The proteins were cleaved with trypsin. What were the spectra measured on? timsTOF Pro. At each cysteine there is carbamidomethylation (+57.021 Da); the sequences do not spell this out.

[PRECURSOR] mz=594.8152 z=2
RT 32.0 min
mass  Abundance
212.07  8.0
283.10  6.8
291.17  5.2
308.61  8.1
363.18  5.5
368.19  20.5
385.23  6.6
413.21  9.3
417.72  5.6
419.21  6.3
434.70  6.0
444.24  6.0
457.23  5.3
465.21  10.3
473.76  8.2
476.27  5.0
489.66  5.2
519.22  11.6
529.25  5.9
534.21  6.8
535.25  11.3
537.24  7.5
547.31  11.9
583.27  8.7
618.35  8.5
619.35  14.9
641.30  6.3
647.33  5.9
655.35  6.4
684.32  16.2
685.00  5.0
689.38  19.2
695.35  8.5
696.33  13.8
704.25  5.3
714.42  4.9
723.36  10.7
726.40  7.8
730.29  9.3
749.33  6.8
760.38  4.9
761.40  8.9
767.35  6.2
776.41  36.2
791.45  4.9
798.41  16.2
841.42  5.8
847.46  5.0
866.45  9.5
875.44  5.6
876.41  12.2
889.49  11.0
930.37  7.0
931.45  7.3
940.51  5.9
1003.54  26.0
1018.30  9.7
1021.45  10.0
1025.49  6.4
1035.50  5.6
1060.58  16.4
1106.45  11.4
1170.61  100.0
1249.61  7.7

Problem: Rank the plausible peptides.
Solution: QGGGLSAAALTDK (very high)

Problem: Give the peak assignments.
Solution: 363.18 -> y3; 476.27 -> y4; 547.31 -> y5; 618.35 -> y6; 689.38 -> y7; 776.41 -> y8; 889.49 -> y9; 473.76 -> y10^2; 1003.54 -> y11; 1060.58 -> y12; 413.21 -> b5; 283.10 -> b4-NH3; 695.35 -> b9-H2O; 696.33 -> b9-NH3; 1025.49 -> b12-NH3

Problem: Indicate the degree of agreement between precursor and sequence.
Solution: The calculated value is m/z 594.8146, and the resulting error is +1.0 ppm.

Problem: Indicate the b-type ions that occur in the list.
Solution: b5.